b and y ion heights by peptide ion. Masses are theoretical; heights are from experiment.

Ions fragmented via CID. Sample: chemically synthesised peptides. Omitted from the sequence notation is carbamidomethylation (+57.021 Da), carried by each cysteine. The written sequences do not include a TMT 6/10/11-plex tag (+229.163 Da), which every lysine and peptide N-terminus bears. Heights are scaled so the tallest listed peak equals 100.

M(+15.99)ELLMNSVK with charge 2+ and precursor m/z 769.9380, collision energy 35
376.2757 100 y1
377.2056 32 b1
404.2334 1 y5 2+
460.7755 3 y6 2+
475.3441 38 y2
506.2482 35 b2
517.3175 10 y7 2+
562.3762 48 y3
581.8388 4 y8 2+
619.3323 42 b3
676.4191 85 y4
732.4163 52 b4
807.4596 80 y5
863.4568 42 b5
920.5436 82 y6
977.4998 25 b6
1033.6277 63 y7
1064.5317 13 b7
1162.6703 52 y8
1163.6002 37 b8

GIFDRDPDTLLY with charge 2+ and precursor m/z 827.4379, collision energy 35
287.1917 2 b1
295.1652 1 y2
400.2757 4 b2
467.2532 22 b6 2+
515.7796 1 b7 2+
547.3442 3 b3
573.2931 68 b8 2+
624.3239 11 y5
662.3711 30 b4
680.3589 48 b10 2+
721.3767 9 y6
736.9009 100 b11 2+
836.4036 4 y7
933.4991 32 b6
992.5048 22 y8
1107.5317 2 y9
1145.5789 3 b8
1246.6266 1 b9
1254.6001 4 y10
1359.7106 4 b10
1367.6842 1 y11

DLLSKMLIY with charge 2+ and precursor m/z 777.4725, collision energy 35
345.1971 6 b1
458.2812 4 b2
508.3312 11 b5 2+
571.3653 6 b3
573.8515 26 b6 2+
630.3935 100 b7 2+
658.3973 2 b4
686.9355 85 b8 2+
896.5477 3 y5
983.5797 6 y6
1096.6638 4 y7
1146.6957 1 b6
1209.7478 4 y8

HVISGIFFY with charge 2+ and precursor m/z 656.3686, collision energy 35
329.1496 13 y2
362.2212 4 b5 2+
418.7632 28 b6 2+
466.2975 3 b2
476.2180 8 y3
492.2974 85 b7 2+
565.8316 100 b8 2+
579.3816 10 b3
666.4136 3 b4
723.4351 5 b5
733.3555 4 y6
836.5192 35 b6
846.4396 1 y7
983.5876 31 b7
1130.6560 2 b8

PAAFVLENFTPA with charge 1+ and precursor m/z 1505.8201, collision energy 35
469.2972 3 b3
616.3656 14 b4
715.4340 24 b5
828.5181 19 b6
957.5607 33 b7
1071.6036 36 b8
1218.6720 47 b9
1319.7197 100 b10
1416.7725 5 b11

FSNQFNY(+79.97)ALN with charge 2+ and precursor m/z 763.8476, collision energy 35
246.1448 11 y2
317.1819 11 y3
560.2116 6 y4
578.3136 6 b3
674.2545 33 y5
706.3721 39 b4
821.3229 6 y6
853.4406 22 b5
949.3815 56 y7
967.4835 17 b6
1150.4564 6 y9
1210.5132 28 b7
1281.5503 100 b8
1394.6343 11 b9